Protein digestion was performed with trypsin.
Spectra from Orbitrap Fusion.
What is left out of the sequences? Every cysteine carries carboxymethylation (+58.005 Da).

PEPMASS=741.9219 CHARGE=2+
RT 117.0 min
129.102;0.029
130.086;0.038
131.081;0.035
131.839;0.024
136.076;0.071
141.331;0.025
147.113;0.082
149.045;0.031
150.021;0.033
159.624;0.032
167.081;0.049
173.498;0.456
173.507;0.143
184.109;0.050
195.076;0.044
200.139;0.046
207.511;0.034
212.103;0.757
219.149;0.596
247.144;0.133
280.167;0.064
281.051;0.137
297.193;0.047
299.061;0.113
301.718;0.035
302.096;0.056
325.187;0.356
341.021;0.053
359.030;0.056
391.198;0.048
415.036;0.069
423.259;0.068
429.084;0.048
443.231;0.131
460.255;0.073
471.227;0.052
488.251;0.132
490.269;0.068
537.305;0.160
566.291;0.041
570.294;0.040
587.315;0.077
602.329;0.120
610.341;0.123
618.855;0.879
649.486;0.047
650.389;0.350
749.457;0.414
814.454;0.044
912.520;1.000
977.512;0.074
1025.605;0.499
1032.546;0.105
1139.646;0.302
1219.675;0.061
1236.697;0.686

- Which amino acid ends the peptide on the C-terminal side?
  It is lysine (K).

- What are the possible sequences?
  FVPNIYVLNYLK
Assignment confidence: near certain

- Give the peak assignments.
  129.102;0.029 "y1-H2O"
130.086;0.038 "y1-NH3"
131.081;0.035 "none"
131.839;0.024 "none"
136.076;0.071 "immonium Y"
141.331;0.025 "none"
147.113;0.082 "y1"
149.045;0.031 "none"
150.021;0.033 "none"
159.624;0.032 "none"
167.081;0.049 "none"
173.498;0.456 "none"
173.507;0.143 "none"
184.109;0.050 "PN-CO internal"
195.076;0.044 "none"
200.139;0.046 "none"
207.511;0.034 "none"
212.103;0.757 "PN internal"
219.149;0.596 "a2"
247.144;0.133 "b2"
280.167;0.064 "none"
281.051;0.137 "none"
297.193;0.047 "none"
299.061;0.113 "none"
301.718;0.035 "none"
302.096;0.056 "none"
325.187;0.356 "PNI internal"
341.021;0.053 "none"
359.030;0.056 "none"
391.198;0.048 "NIY internal"
415.036;0.069 "none"
423.259;0.068 "y3"
429.084;0.048 "none"
443.231;0.131 "none"
460.255;0.073 "none"
471.227;0.052 "none"
488.251;0.132 "PNIY internal"
490.269;0.068 "NIYV internal"
537.305;0.160 "y4"
566.291;0.041 "none"
570.294;0.040 "none"
587.315;0.077 "none"
602.329;0.120 "none"
610.341;0.123 "y10-NH3++"
618.855;0.879 "y10++"
649.486;0.047 "none"
650.389;0.350 "y5"
749.457;0.414 "y6"
814.454;0.044 "none"
912.520;1.000 "y7"
977.512;0.074 "none"
1025.605;0.499 "y8"
1032.546;0.105 "none"
1139.646;0.302 "y9"
1219.675;0.061 "y10-NH3"
1236.697;0.686 "y10"